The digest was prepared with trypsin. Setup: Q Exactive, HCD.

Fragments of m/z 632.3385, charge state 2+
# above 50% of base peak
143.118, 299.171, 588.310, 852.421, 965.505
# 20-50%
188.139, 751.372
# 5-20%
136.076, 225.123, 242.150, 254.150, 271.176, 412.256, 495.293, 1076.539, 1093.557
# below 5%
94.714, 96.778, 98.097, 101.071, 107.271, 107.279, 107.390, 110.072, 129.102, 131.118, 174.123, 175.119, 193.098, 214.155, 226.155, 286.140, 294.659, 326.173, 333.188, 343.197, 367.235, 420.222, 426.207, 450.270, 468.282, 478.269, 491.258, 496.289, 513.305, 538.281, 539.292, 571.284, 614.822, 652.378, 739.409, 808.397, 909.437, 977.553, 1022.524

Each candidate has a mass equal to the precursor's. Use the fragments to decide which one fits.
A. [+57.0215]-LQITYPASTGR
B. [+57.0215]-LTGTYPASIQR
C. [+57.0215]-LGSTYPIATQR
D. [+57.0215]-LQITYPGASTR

Answer: A

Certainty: 0.90
Annotation: 101.07 immonium Q | 136.08 immonium Y | 143.12 a1 | 175.12 y1 | 214.16 int. QI-CO | 242.15 int. QI | 271.18 a2 | 294.66 y6++ | 299.17 b2 | 333.19 y3 | 343.20 int. QIT | 412.26 b3 | 420.22 y4 | 491.26 y5 | 495.29 b4-H2O | 513.31 b4 | 538.28 y10-H2O++ | 571.28 y6-NH3 | 588.31 y6 | 751.37 y7 | 852.42 y8 | 965.51 y9 | 1076.54 y10-NH3 | 1093.56 y10